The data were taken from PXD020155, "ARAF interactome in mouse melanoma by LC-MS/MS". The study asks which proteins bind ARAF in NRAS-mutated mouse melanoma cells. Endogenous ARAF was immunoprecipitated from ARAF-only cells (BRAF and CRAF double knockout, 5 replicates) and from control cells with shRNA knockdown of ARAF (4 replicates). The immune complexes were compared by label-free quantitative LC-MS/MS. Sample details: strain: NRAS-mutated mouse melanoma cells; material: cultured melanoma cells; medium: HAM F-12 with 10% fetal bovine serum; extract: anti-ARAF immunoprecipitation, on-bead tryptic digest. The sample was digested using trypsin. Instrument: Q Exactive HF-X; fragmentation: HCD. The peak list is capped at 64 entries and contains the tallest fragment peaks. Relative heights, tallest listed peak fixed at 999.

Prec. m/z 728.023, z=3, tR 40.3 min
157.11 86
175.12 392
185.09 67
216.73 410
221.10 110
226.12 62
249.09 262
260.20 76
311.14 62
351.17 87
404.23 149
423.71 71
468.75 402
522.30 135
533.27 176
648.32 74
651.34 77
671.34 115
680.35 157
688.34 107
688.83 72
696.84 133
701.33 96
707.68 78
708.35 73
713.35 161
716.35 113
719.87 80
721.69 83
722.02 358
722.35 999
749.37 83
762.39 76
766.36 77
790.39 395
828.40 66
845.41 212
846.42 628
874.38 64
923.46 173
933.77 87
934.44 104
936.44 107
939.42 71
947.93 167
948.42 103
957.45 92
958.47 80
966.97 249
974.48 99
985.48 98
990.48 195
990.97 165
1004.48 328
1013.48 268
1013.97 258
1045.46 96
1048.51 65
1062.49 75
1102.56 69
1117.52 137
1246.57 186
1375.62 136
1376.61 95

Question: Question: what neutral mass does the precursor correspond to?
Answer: 2181.047 Da, i.e. (m/z − 1.00728) × 3.

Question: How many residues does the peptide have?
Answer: 19 amino acid residues.

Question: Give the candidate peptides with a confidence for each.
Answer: RGPGYTSAPTEEERESFLR
Estimated probability: 99%

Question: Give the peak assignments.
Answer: 722.35 prec-17^3+ | 468.75 y7^2+ | 790.39 b8 | 175.12 y1 | 722.02 prec-18^3+ | 1004.48 b18^2+ | 1013.48 y18^2+ | 1246.57 b12 | 533.27 y8^2+ | 947.93 b17^2+ | 404.23 y6^2+ | 1117.52 b11 | 1375.62 b13 | 522.30 y4 | 696.84 y11^2+ | 936.44 y16^2+ | 688.34 y11-17^2+ | 701.33 b7-18 | 157.11 y1-18 | 766.36 b14^2+ | 651.34 y5 | 762.39 a8 | 648.32 y10^2+ | 939.42 b17-17^2+ | 1048.51 y8-17

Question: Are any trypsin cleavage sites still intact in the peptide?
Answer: 2 missed: after R1 and R14.

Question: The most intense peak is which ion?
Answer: Peak at m/z 722.35, assigned prec-17^3+: the whole peptide after loss of ammonia.

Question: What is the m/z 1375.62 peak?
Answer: At m/z 1375.62 the ion is b13, which denotes the first 13 residues (RGPGYTSAPTEEE), charge 1+.

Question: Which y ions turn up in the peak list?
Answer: y1, y4, y5, y6, y7, y8, y10, y11, y16 and y18.